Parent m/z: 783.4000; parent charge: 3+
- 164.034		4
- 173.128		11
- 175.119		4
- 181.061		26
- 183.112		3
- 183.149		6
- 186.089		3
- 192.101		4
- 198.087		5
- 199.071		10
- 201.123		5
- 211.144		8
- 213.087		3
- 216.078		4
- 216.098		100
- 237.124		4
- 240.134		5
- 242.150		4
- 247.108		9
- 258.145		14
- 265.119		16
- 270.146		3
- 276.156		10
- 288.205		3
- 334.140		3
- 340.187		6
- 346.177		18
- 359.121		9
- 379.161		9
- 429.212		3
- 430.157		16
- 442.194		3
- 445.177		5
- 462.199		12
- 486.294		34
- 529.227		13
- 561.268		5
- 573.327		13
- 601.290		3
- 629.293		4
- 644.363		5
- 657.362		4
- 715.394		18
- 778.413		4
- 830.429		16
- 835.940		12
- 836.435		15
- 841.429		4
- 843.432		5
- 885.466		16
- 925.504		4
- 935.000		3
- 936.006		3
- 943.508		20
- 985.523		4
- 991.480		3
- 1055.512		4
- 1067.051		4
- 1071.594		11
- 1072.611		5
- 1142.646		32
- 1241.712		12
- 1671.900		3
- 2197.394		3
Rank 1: SQYTVVDENAVAKIDAASPLEK
Certainty: 0.90
Modified residues: none
Formula: C102H166N26O37
Monoisotopic mass: 2347.1907 Da
Fragment ions: 216.10 is b2; 486.29 is y4; 1142.65 is y11; 943.51 is y9; 715.39 is y7; 430.16 is int. DENA; 265.12 is int. YT; 885.47 is y17(2+); 830.43 is y8; 836.44 is y16(2+) isotope; 258.15 is y2-H2O; 573.33 is y5; 835.94 is y16(2+); 1241.71 is y12; 462.20 is b4-H2O; 1071.59 is y10; 173.13 is int. TV-CO; 276.16 is y2; 199.07 is b2-NH3; 247.11 is int. YT-H2O; 379.16 is b3; 359.12 is int. DEN; 211.14 is int. PL; 340.19 is int. PLE; 183.15 is int. PL-CO; 644.36 is y6; 198.09 is b2-H2O; 201.12 is int. TV; 561.27 is b5-H2O; 237.12 is int. YT-CO; 985.52 is y19(2+); 1067.05 is y20(2+); 925.50 is y9-H2O; 242.15 is int. AVA; 778.41 is y15(2+); 183.11 is int. TV-H2O; 935.00 is y18(2+); 186.09 is int. NA

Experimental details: Organism(s): Homo sapiens. The sample: material: lung tissue; clinical group: adjacent non-tumor lung; method: label-free LC-MS/MS, Q Exactive, basic reversed-phase fractionation; fraction: bRPLC fraction 01. The spectra were recorded with HCD fragmentation.